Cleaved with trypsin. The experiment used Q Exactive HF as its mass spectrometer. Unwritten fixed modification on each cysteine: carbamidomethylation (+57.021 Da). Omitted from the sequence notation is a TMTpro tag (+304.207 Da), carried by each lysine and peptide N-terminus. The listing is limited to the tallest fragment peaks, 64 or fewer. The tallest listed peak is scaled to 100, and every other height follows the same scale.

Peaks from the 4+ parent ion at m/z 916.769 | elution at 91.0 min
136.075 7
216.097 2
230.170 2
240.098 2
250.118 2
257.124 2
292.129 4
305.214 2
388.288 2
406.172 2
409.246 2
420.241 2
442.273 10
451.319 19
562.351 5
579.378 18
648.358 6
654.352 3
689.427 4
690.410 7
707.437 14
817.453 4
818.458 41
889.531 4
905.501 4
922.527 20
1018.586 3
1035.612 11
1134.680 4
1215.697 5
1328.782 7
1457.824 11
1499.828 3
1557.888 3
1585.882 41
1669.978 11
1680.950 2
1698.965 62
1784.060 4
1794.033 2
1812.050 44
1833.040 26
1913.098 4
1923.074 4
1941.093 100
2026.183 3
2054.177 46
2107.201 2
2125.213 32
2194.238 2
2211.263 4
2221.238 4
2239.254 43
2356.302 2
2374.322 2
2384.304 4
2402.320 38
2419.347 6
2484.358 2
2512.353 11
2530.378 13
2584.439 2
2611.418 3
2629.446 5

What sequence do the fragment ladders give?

Precursor m/z = 916.769, charge = 4+, neutral mass = 3663.047 Da.

y series read C-terminus first; origin at water plus a proton (19.018):
y1 451.319: +432.301 = K(+304.21)
y2 579.378: +128.059 = Q
y3 707.437: +128.059 = Q
y5 922.527: +215.090 = a gap, perhaps N + T, or Q + S
y6 1035.612: +113.085 = L/I
y7 1134.680: +99.068 = V
Remainder from the last y ion to MH+: 2529.37 = unidentified residues

b ions in order from the N-terminus, measured from a proton (1.007):
b1 442.273: +441.266 = H with the terminal +304.21
b3 654.352: +212.079 = a gap, perhaps D + P
b5 1215.697: +561.345 = a gap, perhaps E + K(+304.21)
b6 1328.782: +113.085 = L/I
b7 1457.824: +129.042 = E
b8 1585.882: +128.058 = Q
b9 1698.965: +113.083 = L/I
b10 1812.050: +113.085 = L/I
b11 1941.093: +129.043 = E
b12 2054.177: +113.084 = L/I
b13 2125.213: +71.036 = A
b14 2239.254: +114.041 = N
b15 2402.320: +163.066 = Y
b16 2530.378: +128.058 = Q
b17 2629.446: +99.068 = V

These singly charged ions give only part of the sequence: H[212.079][561.345]LEQLLELANYQVL[215.090]QQK. I and L are not distinguished.

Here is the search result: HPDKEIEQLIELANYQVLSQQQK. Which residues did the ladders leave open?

212.079: PD, 212.080 by calculation
561.345: K[TMTpro]E, 561.345 by calculation
215.090: SQ, 215.091 by calculation
Peptide mass: 3663.045 Da (calculated).

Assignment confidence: very high
Fragment assignments:
m/z 451.319: y_1 +K
m/z 579.378: y_2 +Q
m/z 707.437: y_3 +Q
m/z 922.527: y_5 +SQ
m/z 1035.612: y_6 +L
m/z 1134.680: y_7 +V
m/z 442.273: b_1 +H
m/z 654.352: b_3 +PD
m/z 1215.697: b_5 +KE
m/z 1328.782: b_6 +I
m/z 1457.824: b_7 +E
m/z 1585.882: b_8 +Q
m/z 1698.965: b_9 +L
m/z 1812.050: b_10 +I
m/z 1941.093: b_11 +E
m/z 2054.177: b_12 +L
m/z 2125.213: b_13 +A
m/z 2239.254: b_14 +N
m/z 2402.320: b_15 +Y
m/z 2530.378: b_16 +Q
m/z 2629.446: b_17 +V
m/z 562.351: y_2-NH3
m/z 689.427: y_3-H2O
m/z 690.410: y_3-NH3
m/z 905.501: y_5-NH3
m/z 1018.586: y_6-NH3
m/z 1680.950: b_9-H2O
m/z 1794.033: b_10-H2O
m/z 1923.074: b_11-H2O
m/z 2107.201: b_13-H2O
m/z 2221.238: b_14-H2O
m/z 2384.304: b_15-H2O
m/z 2512.353: b_16-H2O
m/z 2611.418: b_17-H2O
m/z 1557.888: a_8
m/z 1784.060: a_10
m/z 1913.098: a_11
m/z 2026.183: a_12
m/z 2211.263: a_14
m/z 2374.322: a_15
m/z 216.097: internal SQ
m/z 257.124: internal QQ
m/z 292.129: internal YQ
m/z 406.172: internal NYQ
m/z 136.075: Imm-Y
m/z 305.214: cleaved tag